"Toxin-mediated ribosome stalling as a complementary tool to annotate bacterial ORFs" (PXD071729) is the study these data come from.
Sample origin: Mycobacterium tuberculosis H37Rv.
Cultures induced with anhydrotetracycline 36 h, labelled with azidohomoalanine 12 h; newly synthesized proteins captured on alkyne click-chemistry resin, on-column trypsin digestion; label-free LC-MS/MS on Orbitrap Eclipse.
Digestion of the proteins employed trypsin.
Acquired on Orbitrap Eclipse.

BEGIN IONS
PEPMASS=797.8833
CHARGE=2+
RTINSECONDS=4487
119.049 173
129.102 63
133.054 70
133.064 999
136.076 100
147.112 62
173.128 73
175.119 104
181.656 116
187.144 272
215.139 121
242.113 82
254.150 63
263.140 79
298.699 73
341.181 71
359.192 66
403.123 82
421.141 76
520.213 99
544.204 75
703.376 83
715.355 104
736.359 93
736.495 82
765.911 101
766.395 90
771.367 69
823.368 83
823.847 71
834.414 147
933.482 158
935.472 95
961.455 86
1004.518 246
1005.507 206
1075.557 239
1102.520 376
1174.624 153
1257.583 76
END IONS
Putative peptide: SGEM(+15.99)VAAVMQEGLTR (almost certain)
PTMs: oxidation on M4; Elemental formula: C64H111N19O24S2; Calculated mass: 1593.7491 Da; Precursor mass error: +1.9 ppm; Bond coverage: 7 of 14; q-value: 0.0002; Neutral mass: 1593.752 Da; Order taken from the database: S1-M4, Q10-T14
What each peak is: y1 175.119; b4 421.141; y6 703.376; y7 834.414; y8 933.482; y9 1004.518; y10 1075.557; y11 1174.624